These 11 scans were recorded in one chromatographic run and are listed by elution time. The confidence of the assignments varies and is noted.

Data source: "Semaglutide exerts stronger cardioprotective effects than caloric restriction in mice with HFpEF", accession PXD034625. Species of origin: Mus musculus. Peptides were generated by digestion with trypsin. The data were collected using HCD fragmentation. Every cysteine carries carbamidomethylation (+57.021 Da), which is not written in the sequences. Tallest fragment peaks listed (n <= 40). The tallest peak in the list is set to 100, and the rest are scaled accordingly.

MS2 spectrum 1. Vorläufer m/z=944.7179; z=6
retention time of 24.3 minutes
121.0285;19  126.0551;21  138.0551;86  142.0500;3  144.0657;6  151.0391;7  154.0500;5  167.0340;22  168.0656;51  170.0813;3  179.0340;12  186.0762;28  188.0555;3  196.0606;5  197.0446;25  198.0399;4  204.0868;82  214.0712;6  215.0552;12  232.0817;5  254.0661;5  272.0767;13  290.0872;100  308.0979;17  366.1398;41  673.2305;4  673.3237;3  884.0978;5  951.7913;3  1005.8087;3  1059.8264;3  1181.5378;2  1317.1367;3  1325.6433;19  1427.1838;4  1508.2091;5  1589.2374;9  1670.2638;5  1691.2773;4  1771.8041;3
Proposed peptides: unidentified

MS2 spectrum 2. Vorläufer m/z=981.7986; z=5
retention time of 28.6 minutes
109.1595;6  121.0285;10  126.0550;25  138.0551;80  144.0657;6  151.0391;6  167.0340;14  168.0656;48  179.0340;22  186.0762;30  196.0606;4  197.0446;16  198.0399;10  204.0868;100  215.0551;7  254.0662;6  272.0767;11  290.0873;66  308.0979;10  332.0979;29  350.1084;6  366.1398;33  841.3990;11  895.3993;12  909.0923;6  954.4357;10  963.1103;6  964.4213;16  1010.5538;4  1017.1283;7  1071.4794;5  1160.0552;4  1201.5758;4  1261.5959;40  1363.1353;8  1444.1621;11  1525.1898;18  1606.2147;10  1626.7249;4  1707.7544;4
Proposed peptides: unassigned

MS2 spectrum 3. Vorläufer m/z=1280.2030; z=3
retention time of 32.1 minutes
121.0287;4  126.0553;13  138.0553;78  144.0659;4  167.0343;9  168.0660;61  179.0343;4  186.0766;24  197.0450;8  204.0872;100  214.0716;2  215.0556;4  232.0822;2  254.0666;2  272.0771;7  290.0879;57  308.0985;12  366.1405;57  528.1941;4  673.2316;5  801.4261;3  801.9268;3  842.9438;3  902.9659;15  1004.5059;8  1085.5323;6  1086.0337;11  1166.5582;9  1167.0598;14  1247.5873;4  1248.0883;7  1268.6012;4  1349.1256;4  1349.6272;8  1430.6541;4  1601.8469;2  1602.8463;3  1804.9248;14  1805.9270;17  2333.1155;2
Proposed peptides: unassigned

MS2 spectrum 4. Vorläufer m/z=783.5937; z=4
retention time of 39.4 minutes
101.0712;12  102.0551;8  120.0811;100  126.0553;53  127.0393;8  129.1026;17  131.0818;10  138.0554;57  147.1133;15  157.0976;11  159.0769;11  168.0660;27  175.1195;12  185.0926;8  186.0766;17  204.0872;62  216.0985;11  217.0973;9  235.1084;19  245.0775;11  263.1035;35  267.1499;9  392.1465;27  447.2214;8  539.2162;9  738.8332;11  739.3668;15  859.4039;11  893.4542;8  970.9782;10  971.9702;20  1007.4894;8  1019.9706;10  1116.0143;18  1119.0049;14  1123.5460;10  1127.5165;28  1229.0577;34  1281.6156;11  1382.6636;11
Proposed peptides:
#1 TNSSFIQGFVDHVKEDCDR, glycosylated (about 876 Da of glycan, composition uncertain), taking the precursor as the M+1 isotope peak (confidence 0.90)
Marked peaks: 101.0712 [Q immonium] | 102.0551 [E immonium] | 120.0811 [F immonium] | 138.0554 [HexNAc fragment oxonium] | 168.0660 [HexNAc-2H2O oxonium] | 175.1195 [y_1] | 186.0766 [HexNAc-H2O oxonium] | 204.0872 [HexNAc oxonium] | 216.0985 [b_2] | 217.0973 [SF-H2O internal] | 235.1084 [SF internal] | 245.0775 [ED internal] | 738.8332 [y_12^2+] | 859.4039 [y_14^2+] | 1019.9706 [y_17^2+] | 1127.5165 [Y0^2+] | 1229.0577 [Y1^2+]

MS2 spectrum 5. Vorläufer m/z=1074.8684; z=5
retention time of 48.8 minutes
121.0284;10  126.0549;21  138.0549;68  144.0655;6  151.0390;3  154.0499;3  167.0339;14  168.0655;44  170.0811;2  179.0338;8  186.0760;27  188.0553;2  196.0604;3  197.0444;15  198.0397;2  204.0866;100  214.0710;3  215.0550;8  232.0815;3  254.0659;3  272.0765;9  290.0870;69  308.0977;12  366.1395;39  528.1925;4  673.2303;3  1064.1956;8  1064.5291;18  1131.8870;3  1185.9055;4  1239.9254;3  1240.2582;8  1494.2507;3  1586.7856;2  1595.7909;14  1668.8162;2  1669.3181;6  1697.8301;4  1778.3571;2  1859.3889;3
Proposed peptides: unknown

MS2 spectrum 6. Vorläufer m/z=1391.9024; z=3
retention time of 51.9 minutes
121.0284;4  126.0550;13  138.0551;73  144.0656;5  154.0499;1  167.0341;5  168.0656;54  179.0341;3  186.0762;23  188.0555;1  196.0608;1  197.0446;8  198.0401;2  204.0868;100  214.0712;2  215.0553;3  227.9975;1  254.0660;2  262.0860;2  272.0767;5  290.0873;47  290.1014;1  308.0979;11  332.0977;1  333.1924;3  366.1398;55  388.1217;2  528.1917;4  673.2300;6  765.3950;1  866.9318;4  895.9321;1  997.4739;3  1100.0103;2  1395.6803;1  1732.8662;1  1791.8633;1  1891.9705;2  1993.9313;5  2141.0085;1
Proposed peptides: unidentified

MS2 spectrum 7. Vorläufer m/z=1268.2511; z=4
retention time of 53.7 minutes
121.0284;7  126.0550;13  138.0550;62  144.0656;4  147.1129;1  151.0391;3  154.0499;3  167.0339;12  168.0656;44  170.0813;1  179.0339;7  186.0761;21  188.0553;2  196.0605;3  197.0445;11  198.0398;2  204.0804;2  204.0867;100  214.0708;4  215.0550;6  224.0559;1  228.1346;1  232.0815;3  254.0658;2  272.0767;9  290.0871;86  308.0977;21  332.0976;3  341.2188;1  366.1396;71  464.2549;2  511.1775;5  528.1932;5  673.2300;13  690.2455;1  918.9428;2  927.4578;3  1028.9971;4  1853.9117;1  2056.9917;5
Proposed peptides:
#1 NLINDYVSN[Glycan:HexNAc5Hex6NeuGc4]QTQGM[Oxidation]IK (confidence 0.90)
Mods: an N-glycan of composition HexNAc5Hex6NeuGc4 on N9 and oxidation on M14
Order not fixed by the main ion series: N1-L2, N4-Q12, G13-I15
Marked peaks: 138.0550 [HexNAc fragment oxonium] | 144.0656 [HexNAc fragment oxonium] | 147.1129 [y_1] | 168.0656 [HexNAc-2H2O oxonium] | 186.0761 [HexNAc-H2O oxonium] | 204.0867 [HexNAc oxonium] | 228.1346 [b_2] | 290.0871 [NeuGc-H2O oxonium] | 308.0977 [NeuGc oxonium] | 341.2188 [b_3] | 366.1396 [HexHexNAc oxonium] | 464.2549 [y_4] | 528.1932 [Hex2HexNAc oxonium] | 927.4578 [Y0^2+] | 1028.9971 [Y1^2+] | 1853.9117 [Y0] | 2056.9917 [Y1]

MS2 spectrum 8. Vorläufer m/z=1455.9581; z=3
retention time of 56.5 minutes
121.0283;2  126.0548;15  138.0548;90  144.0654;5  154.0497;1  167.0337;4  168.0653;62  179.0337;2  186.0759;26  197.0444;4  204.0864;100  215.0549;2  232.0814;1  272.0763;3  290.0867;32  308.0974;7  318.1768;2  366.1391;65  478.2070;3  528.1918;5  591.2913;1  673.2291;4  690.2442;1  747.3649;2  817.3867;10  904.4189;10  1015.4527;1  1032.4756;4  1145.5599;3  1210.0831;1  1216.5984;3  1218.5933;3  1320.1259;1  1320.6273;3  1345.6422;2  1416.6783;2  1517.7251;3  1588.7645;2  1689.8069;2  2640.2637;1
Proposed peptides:
#1 SLGEVN[Glycan:HexNAc4Hex5NeuGc1]FTATAEALQSPELCGNK (confidence 0.90)
Mods: an N-glycan of composition HexNAc4Hex5NeuGc1 on N6
Order not fixed by the main ion series: S1-F7, P17-E18, G21-K23
Marked peaks: 138.0548 [HexNAc fragment oxonium] | 144.0654 [HexNAc fragment oxonium] | 168.0653 [HexNAc-2H2O oxonium] | 186.0759 [HexNAc-H2O oxonium] | 204.0864 [HexNAc oxonium] | 290.0867 [NeuGc-H2O oxonium] | 308.0974 [NeuGc oxonium] | 318.1768 [y_3] | 366.1391 [HexHexNAc oxonium] | 478.2070 [y_4] | 528.1918 [Hex2HexNAc oxonium] | 591.2913 [y_5] | 747.3649 [b_7] | 817.3867 [y_7] | 904.4189 [y_8] | 1015.4527 [y_9-NH3] | 1032.4756 [y_9] | 1145.5599 [y_10] | 1216.5984 [y_11] | 1218.5933 [Y0^2+] | 1320.1259 [Y1^2+] | 1320.6273 [Y1^2+ isotope] | 1345.6422 [y_12] | 1416.6783 [y_13] | 1517.7251 [y_14] | 1588.7645 [y_15] | 1689.8069 [y_16]

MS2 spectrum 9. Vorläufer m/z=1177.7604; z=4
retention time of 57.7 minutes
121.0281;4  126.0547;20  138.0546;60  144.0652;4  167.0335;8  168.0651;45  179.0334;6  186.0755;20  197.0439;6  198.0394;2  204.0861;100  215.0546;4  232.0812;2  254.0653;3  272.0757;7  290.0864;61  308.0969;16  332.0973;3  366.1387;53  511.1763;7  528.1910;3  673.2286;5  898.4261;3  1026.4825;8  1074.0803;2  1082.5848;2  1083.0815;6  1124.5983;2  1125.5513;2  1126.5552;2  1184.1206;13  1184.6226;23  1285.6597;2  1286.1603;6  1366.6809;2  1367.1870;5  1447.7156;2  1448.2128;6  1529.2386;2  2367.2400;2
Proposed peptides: none found

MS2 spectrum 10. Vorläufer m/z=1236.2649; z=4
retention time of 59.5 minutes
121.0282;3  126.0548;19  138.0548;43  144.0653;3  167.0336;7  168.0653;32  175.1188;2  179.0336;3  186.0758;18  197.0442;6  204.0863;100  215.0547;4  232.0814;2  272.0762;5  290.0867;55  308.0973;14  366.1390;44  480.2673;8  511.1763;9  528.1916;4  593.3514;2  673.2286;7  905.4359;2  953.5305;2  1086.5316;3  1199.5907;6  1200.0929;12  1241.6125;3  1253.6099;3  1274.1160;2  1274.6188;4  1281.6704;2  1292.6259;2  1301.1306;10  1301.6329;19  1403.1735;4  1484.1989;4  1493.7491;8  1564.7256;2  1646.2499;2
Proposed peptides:
#1 N[Glycan:HexNAc4Hex5NeuGc3]ISEGFSGIPDNVDAAFALPAHR (confidence 0.90)
Mods: an N-glycan of composition HexNAc4Hex5NeuGc3 on N1
Order not fixed by the main ion series: N1-I9, P10-D11, N12-D14, A15-A18, P20-H22
Marked peaks: 138.0548 [HexNAc fragment oxonium] | 144.0653 [HexNAc fragment oxonium] | 168.0653 [HexNAc-2H2O oxonium] | 175.1188 [y_1] | 186.0758 [HexNAc-H2O oxonium] | 204.0863 [HexNAc oxonium] | 290.0867 [NeuGc-H2O oxonium] | 308.0973 [NeuGc oxonium] | 366.1390 [HexHexNAc oxonium] | 480.2673 [y_4] | 528.1916 [Hex2HexNAc oxonium] | 593.3514 [y_5] | 905.4359 [b_9] | 953.5305 [y_9] | 1199.5907 [Y0^2+] | 1200.0929 [Y0^2+ isotope] | 1281.6704 [y_12] | 1301.1306 [Y1^2+] | 1301.6329 [Y1^2+ isotope] | 1493.7491 [y_14] | 1564.7256 [Y4^2+]

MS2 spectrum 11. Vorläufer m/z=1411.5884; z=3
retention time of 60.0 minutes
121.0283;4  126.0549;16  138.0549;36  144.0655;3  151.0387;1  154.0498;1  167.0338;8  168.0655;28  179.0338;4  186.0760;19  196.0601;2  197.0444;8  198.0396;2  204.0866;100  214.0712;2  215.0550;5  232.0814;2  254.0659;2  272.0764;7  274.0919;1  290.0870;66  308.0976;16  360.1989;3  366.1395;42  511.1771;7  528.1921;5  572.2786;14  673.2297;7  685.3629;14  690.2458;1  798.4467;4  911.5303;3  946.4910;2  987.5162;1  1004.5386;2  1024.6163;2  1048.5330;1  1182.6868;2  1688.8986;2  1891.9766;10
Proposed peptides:
#1 YTGN[Glycan:HexNAc4Hex5NeuGc3]ASALLILPDQGR (confidence 0.90)
Mods: an N-glycan of composition HexNAc4Hex5NeuGc3 on N4
Order not fixed by the main ion series: Y1-A5, S6-A7, P12-D13, Q14-R16
Marked peaks: 138.0549 [HexNAc fragment oxonium] | 144.0655 [HexNAc fragment oxonium] | 168.0655 [HexNAc-2H2O oxonium] | 186.0760 [HexNAc-H2O oxonium] | 204.0866 [HexNAc oxonium] | 290.0870 [NeuGc-H2O oxonium] | 308.0976 [NeuGc oxonium] | 360.1989 [y_3] | 366.1395 [HexHexNAc oxonium] | 528.1921 [Hex2HexNAc oxonium] | 572.2786 [y_5] | 685.3629 [y_6] | 798.4467 [y_7] | 911.5303 [y_8] | 946.4910 [Y1^2+] | 987.5162 [b_10-NH3] | 1004.5386 [b_10] | 1024.6163 [y_9] | 1182.6868 [y_11] | 1688.8986 [Y0] | 1891.9766 [Y1]